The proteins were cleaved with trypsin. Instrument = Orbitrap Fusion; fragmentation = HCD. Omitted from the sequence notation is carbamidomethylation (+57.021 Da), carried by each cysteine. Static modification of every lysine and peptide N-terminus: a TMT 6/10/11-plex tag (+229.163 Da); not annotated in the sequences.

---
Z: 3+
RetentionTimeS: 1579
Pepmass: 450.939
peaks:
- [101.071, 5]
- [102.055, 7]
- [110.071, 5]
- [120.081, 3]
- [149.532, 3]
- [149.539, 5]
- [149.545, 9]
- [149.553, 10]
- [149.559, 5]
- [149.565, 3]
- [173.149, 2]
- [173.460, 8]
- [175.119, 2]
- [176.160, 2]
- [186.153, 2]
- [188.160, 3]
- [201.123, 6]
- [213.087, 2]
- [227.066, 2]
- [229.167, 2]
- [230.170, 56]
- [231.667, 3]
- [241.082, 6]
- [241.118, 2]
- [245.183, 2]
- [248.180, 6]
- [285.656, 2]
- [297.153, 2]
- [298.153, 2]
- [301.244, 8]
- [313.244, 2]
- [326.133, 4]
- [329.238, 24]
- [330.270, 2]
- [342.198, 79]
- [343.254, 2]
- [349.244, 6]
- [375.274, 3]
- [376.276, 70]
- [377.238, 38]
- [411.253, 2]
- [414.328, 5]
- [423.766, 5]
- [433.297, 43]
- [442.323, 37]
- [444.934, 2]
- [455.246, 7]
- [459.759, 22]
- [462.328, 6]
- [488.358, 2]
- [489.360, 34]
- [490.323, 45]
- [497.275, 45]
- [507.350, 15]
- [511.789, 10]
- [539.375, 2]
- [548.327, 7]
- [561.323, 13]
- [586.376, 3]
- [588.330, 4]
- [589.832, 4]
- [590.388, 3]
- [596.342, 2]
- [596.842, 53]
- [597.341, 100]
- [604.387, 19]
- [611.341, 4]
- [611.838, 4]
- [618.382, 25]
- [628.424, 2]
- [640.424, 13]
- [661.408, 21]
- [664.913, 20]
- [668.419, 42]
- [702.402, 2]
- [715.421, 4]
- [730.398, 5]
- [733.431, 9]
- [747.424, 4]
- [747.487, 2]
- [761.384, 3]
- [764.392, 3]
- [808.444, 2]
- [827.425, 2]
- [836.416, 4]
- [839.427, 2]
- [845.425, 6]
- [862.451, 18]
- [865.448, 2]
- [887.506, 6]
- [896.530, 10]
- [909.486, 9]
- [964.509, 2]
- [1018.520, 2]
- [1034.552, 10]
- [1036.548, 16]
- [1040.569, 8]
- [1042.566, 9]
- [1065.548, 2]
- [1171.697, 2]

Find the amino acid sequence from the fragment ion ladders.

The neutral mass calculated from the precursor m/z 450.939 and charge 3+ is 1349.795 Da.

Reading from the C-terminal end, the y series starts at water plus a proton (19.018):
y1 376.276: +357.258 = K(+229.16)
y2 489.360: +113.084 = L/I
y3 604.387: +115.027 = D
y4 733.431: +129.044 = E
Final y -> MH+: 617.37 = a gap, not read here

In the b series, reading runs from the N-terminus and begins at a proton (1.007):
b1 377.238: +376.231 = F with the terminal +229.16
b2 490.323: +113.085 = L/I
b3 618.382: +128.059 = Q
b4 747.424: +129.042 = E
b5 862.451: +115.027 = D
Last b ion to MH+ minus water: 470.34 = possibly K(+229.16) + L/I (order not shown)

Result: FLQEDLK, 1349.796 Da (calculated). Caveat: nothing in these steps tells L from I.

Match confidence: 98%
Fragment annotation: 101.071 (imm. Q), 102.055 (imm. E), 120.081 (imm. F), 230.170 (cleaved tag), 245.183 (y2++), 349.244 (a1), 376.276 (y1), 377.238 (b1), 444.934 (precursor-H2O+++), 462.328 (a2), 489.360 (y2), 490.323 (b2), 586.376 (y3-H2O), 590.388 (a3), 604.387 (y3), 618.382 (b3), 715.421 (y4-H2O), 730.398 (b4-NH3), 733.431 (y4), 747.424 (b4), 845.425 (b5-NH3), 862.451 (b5)